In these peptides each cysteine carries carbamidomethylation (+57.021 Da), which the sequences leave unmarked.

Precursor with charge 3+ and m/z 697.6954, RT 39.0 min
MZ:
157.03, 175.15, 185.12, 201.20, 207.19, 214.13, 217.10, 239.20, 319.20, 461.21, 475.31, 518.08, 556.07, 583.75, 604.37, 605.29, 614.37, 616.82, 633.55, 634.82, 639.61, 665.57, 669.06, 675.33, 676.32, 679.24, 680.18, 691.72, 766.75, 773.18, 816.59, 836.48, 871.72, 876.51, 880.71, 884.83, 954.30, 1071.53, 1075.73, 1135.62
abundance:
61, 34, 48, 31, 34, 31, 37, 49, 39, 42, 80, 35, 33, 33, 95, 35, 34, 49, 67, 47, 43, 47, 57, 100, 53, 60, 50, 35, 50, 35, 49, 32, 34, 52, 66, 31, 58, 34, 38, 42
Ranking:
1. SPFEVNVDKAQGDASKVTAK (confidence 0.90)
Modifications: none | Elemental formula: C90H147N25O32 | Error: -0.0 ppm | Protein match: Filamin-B (Flnb, Q80X90) | Organism: Mus musculus
Matched peaks: 157.03 a2+ | 185.12 b2+ | 319.20 y3+ | 461.21 b4+ | 633.55 y6+ | 691.72 precursor-H2O+++ | 766.75 y15++ | 876.51 y9+ | 880.71 y17++ | 954.30 y18++ | 1075.73 y11+

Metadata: Origin (species): Mus musculus. Enzymatic digestion was performed using trypsin. Low-resolution MS/MS; allow 0.5 m/z on fragment masses.